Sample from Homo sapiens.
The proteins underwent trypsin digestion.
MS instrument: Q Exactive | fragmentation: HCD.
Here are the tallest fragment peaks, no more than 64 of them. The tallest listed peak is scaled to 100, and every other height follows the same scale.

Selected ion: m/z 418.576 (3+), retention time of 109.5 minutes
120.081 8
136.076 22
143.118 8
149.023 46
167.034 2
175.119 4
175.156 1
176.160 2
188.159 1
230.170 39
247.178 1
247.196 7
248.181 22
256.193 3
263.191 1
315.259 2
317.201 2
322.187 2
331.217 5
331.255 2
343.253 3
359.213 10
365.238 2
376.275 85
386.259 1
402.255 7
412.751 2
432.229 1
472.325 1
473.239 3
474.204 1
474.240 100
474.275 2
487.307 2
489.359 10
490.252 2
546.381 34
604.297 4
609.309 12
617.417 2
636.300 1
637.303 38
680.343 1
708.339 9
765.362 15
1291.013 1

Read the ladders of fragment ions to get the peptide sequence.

Converting the precursor at m/z 418.576 (3+) to neutral mass gives 1252.706 Da.

y series, C-terminal residue first, counted from water plus a proton (19.018):
y1 376.275: +357.257 = K(+229.16)
y2 489.359: +113.084 = L/I
y3 546.381: +57.022 = G
y4 617.417: +71.036 = A
Beyond the last y ion, up to the whole peptide (MH+): 636.30 = an unread stretch

b series, N-terminal end first, starting from the mass of a proton (1.007):
b1 359.213: +358.206 = E with the terminal +229.16
b2 474.240: +115.027 = D
b3 637.303: +163.063 = Y
b4 708.339: +71.036 = A
b5 765.362: +57.023 = G
Delta mass, final b ion to full peptide (MH+ minus water): 470.34 = a gap that may be K(+229.16) + L/I (this step gives no order)

Match: [TMT6plex]-EDYAGLK[TMT6plex], calculated mass 1252.707 Da. Telling L from I takes more than these masses.

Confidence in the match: firm
Marked peaks:
376.275 → y1 +K[TMT6plex]
489.359 → y2 +L
546.381 → y3 +G
617.417 → y4 +A
359.213 → b1 +[TMT6plex]-E
474.240 → b2 +D
637.303 → b3 +Y
708.339 → b4 +A
765.362 → b5 +G
331.217 → a1
609.309 → a3
680.343 → a4
136.076 → imm. Y
230.170 → whole tag